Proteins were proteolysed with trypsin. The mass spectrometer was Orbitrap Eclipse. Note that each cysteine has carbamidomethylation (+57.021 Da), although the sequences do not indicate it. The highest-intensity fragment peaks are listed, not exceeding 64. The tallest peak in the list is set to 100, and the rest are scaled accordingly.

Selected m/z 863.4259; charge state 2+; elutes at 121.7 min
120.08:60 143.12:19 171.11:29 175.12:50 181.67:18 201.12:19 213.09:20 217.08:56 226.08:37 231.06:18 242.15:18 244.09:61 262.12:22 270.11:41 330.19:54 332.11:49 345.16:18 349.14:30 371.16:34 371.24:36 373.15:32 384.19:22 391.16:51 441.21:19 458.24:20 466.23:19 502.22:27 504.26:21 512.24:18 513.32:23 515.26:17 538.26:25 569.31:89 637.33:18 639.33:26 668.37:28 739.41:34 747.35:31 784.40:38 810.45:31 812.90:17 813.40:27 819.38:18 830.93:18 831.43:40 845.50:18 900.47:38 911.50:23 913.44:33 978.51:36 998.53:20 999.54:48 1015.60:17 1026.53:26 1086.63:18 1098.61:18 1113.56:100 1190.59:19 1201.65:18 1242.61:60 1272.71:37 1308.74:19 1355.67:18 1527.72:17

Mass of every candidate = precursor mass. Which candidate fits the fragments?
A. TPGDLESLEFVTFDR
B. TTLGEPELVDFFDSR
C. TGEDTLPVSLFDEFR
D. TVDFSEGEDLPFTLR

Choose A, TPGDLESLEFVTFDR. The matched b and y ions number 13 for A, 2 for B, 4 for C and 3 for D.

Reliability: good, 90%
Labelled peaks: 120.08 (Imm-F), 171.11 (a2), 175.12 (y1), 270.11 (int(PGD)), 371.16 (b4), 466.23 (b5-H2O), 538.26 (y4), 637.33 (y5), 784.40 (y6), 812.90 (y14²⁺), 813.40 (b8), 913.44 (y7), 1026.53 (y8), 1113.56 (y9), 1242.61 (y10), 1355.67 (y11), 1527.72 (y13)
Looks chimeric with: YPQHLPELPDIATDSTAAVPAPER [z=3] - 569.31 (y5), 639.33 (b5), 668.37 (y6), 739.41 (y7), 810.45 (y8), 911.50 (y9), 978.51 (b8), 998.53 (y10), 1190.59 (b10)